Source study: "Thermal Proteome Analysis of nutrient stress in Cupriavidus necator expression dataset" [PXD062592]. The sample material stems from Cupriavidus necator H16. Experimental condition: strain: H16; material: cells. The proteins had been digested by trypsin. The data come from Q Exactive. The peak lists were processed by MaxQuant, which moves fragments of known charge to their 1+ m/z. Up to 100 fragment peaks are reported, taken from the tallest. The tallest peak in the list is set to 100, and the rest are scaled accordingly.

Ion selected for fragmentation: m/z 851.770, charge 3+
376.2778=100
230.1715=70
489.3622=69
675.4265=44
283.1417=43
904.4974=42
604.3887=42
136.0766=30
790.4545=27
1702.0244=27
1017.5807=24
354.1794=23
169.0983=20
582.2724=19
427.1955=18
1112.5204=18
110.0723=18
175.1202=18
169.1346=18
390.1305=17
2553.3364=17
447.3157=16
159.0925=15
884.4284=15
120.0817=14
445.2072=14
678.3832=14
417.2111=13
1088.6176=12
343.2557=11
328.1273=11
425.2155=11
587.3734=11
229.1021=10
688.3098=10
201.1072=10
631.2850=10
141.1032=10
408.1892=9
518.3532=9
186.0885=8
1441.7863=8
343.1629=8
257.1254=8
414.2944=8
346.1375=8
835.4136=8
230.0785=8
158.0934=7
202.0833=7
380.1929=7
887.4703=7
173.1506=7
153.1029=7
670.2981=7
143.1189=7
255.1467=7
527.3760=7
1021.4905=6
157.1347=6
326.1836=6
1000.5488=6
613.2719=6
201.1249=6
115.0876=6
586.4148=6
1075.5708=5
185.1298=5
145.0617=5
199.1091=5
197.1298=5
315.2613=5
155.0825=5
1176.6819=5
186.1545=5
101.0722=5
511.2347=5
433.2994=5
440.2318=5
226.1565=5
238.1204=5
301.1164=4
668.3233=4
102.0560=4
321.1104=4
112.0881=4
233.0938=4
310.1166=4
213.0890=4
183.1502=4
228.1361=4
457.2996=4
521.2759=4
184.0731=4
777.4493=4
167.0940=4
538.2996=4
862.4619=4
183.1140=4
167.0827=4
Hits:
1) SGGSGVWGPVPMPANAALNDADLK[+229.1629] (99%)
Modifications: a TMT 6/10/11-plex tag on K24
Matched intensity: 68%
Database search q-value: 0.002
Organism: Cupriavidus necator
What each peak is: 141.1032 (internal PA-CO), 145.0617 (b2), 155.0825 (internal GP), 157.1347 (internal AL-CO), 158.0934 (internal AN-CO), 159.0925 (Imm-W), 169.0983 (internal PA), 169.1346 (internal PV-CO), 184.0731 (b3-H2O), 185.1298 (internal AL), 186.0885 (internal AN), 197.1298 (internal PV), 201.1072 (internal PM-CO), 202.0833 (b3), 228.1361 (internal LN), 229.1021 (internal PM), 230.0785 (internal ND), 230.1715 (intact tag), 257.1254 (internal ANA), 283.1417 (internal PAN), 301.1164 (internal NDA), 328.1273 (b5-H2O), 343.1629 (internal LND), 346.1375 (b5), 354.1794 (internal PANA), 376.2778 (y1), 417.2111 (a6), 425.2155 (internal PANAA), 427.1955 (b6-H2O), 440.2318 (internal VWGP), 445.2072 (b6), 489.3622 (y2), 511.2347 (internal PMPAN), 538.2996 (internal PANAAL), 582.2724 (internal PMPANA), 604.3887 (y3), 613.2719 (b7-H2O), 631.2850 (b7), 670.2981 (b8-H2O), 675.4265 (y4), 688.3098 (b8), 790.4545 (y5), 884.4284 (b10), 887.4703 (y6-NH3), 904.4974 (y6), 1000.5488 (y7-NH3), 1017.5807 (y7), 1088.6176 (y8), 1112.5204 (b12), 1441.7863 (y12)